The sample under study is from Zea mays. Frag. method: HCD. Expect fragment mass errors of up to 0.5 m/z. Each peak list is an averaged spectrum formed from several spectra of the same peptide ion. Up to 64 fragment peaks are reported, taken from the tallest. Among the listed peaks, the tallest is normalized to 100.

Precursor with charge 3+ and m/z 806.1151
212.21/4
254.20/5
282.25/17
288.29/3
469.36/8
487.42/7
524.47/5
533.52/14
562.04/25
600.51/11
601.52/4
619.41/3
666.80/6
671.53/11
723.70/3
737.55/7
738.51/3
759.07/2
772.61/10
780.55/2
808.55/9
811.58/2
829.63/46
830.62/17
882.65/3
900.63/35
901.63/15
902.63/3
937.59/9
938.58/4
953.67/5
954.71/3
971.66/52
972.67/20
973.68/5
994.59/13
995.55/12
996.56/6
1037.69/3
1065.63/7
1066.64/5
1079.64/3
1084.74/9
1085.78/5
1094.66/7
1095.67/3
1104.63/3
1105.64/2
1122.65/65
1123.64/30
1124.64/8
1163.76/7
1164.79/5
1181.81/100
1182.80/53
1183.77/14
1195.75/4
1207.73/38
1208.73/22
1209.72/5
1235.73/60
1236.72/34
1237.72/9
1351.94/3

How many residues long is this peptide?
A total of 25 residues.

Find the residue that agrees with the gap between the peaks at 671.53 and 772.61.
Spacing 101.08 -> threonine (T), residue mass 101.05.

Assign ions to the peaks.
mz,ion
288.29,y2
487.42,y4
600.51,y5
671.53,y6
772.61,y7
829.63,y8
900.63,y9
971.66,y10
1084.74,y11
1181.81,y12
1351.94,y14
254.20,b2
737.55,b7
808.55,b8
937.59,b9
994.59,b10
1065.63,b11
533.52,b11++
1122.65,b12
562.04,b12++
1235.73,b13
723.70,b15++
759.07,b16++
811.58,y8-H2O
882.65,y9-H2O
953.67,y10-H2O
1163.76,y12-H2O
1104.63,b12-H2O
780.55,a8
601.52,y5 isotope
738.51,b7 isotope
830.62,y8 isotope
901.63,y9 isotope
938.58,b9 isotope
972.67,y10 isotope
1085.78,y11 isotope
1123.64,b12 isotope
1182.80,y12 isotope
1236.72,b13 isotope

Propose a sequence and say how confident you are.
RPPEVSAAEGAGLPIAAGTALQALR [near certain, 99%]